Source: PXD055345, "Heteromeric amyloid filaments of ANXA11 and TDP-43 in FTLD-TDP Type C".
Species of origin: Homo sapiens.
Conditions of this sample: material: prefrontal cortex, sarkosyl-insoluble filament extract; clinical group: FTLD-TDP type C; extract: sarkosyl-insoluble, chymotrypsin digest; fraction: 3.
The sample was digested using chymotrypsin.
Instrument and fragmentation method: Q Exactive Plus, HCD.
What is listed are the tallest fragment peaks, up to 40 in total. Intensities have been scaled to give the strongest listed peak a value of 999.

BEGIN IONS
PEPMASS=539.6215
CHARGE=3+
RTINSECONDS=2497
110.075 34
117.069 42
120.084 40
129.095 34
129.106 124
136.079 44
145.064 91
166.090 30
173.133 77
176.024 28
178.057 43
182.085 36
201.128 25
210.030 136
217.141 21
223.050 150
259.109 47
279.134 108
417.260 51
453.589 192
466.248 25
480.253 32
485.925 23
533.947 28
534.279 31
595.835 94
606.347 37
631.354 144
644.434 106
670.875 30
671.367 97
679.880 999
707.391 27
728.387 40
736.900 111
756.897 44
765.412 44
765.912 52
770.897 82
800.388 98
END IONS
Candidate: SGNPADLEKRRQVF - strong, 90%
Mass error: -0.2 ppm
Intensity explained: 56%
Protein match: Plasma membrane calcium-transporting ATPase 4 (ATP2B4, P23634)
Species: Homo sapiens
Neutral mass: 1615.843 Da
Matched peaks:
| m/z | ion |
|---|---|
| 417.260 | y6(2+) |
| 595.835 | y9(2+) |
| 631.354 | y10(2+) |
| 679.880 | y11(2+) |
| 453.589 | y11(3+) |
| 736.900 | y12(2+) |
| 765.412 | y13(2+) |
| 670.875 | y11-H2O(2+) |
| 671.367 | y11-NH3(2+) |
| 728.387 | y12-NH3(2+) |
| 756.897 | y13-NH3(2+) |
| 533.947 | precursor-NH3(3+) |
| 534.279 | precursor-NH3(3+) isotope |
| 765.912 | y13(2+) isotope |